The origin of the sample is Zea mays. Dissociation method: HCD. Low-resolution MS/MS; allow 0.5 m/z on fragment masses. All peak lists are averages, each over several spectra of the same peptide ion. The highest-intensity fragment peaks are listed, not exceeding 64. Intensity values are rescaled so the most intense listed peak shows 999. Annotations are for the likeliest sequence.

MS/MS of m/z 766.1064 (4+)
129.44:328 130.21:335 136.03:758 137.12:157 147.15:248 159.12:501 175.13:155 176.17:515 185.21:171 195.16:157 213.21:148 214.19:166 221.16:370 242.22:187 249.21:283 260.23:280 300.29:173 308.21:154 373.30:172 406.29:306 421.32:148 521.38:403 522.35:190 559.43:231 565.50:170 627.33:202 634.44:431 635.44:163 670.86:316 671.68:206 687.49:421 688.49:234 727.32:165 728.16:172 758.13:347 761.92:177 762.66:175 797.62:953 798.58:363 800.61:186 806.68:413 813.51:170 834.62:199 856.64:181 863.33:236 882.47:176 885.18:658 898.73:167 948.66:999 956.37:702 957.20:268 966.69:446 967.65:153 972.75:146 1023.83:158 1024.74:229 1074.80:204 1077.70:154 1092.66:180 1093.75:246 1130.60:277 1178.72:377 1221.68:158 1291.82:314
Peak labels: imm. Y (136.03); y1+ (147.15); imm. W (159.12); a2+ (221.16); y2-H2O+ (242.22); b2+ (249.21); y2+ (260.23); y3+ (373.30); y4+ (559.43); b6+ (627.33); y5+ (687.49); y5+ M+1 (688.49); p-H2O++++ (761.92); b7+ (813.51); y6+ (834.62); y13++ (856.64); y14++ (885.18); y15++ (966.69); y16++ (1023.83); y17++ (1074.80); y8+ (1092.66); b10+ (1130.60); y9+ (1221.68)
Putative peptide: FTIGHAWTTDYGC[Carbamidomethyl]SDKEEEFQWLIK - 99%
PTMs: carbamidomethylation on C13; Molecular formula: C140H197N33O43S; Intensity explained: 36%; Order not fixed by the main ion series: F1-T2, I3-A6, C13-K16